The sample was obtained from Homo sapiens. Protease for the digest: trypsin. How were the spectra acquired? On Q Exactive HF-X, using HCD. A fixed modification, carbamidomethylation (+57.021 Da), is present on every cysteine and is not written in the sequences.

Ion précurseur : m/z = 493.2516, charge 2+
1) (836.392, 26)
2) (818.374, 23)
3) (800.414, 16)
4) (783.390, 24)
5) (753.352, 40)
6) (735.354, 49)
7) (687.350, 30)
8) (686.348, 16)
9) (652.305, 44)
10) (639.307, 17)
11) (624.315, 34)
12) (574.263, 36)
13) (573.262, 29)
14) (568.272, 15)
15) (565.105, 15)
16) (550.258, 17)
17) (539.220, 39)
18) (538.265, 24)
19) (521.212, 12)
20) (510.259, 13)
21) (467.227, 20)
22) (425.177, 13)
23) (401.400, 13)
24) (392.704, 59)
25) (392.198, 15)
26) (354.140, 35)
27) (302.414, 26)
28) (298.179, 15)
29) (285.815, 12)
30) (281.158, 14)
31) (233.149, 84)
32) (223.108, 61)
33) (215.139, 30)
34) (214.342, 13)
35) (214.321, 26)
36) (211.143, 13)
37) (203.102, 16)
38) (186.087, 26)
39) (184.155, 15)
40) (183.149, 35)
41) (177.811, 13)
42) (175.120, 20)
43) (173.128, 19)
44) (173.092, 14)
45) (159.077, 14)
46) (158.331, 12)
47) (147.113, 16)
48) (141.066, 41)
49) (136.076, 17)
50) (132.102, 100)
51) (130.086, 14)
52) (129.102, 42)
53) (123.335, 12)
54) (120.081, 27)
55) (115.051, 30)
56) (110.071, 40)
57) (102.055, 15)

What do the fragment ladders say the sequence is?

Since the precursor at m/z 493.2516 has charge 2+, its neutral mass is 984.489 Da.

Starting from water plus a proton (19.018), the y series reads from the C-terminus:
y1 132.102: +113.084 = L/I
y2 233.149: +101.047 = T
y ion 800.414: +567.265 = an open gap
From the last y ion to the intact peptide (MH+): 185.08 = tentatively A + N, or G + Q, order unknown

From a start of one proton (1.007), the b ions read from the N-terminal end:
b ion 115.051: +114.044 = perhaps N, or G + G
b ion 186.087: +71.036 = A
b ion 539.220: +353.133 = an open gap
b ion 652.305: +113.085 = L/I
b ion 753.352: +101.047 = T
End of the b ladder to MH+ - H2O: 214.13 = tentatively L/I + T, order unknown

These steps get as far as [114.044 Da]A[353.133 Da]LTTL, leaving the gaps open. Each L may be isoleucine.

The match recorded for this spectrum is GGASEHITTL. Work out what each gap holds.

- GG: calculated 114.043, observed 114.044
- SEH: calculated 353.134, observed 353.133
The peptide's calculated mass is 984.488 Da.

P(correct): 99%
Peak annotations: 132.102 (y1), 233.149 (y2), 652.305 (b7), 753.352 (b8), 110.071 (imm(H)), 539.220 (b6), 354.140 (SEH internal), 115.051 (b2), 215.139 (y2-H2O), 186.087 (b3), 836.392 (b9-H2O), 467.227 (SEHI internal), 800.414 (y7), 102.055 (imm(E)), 425.177 (ASEH internal), 521.212 (b6-H2O)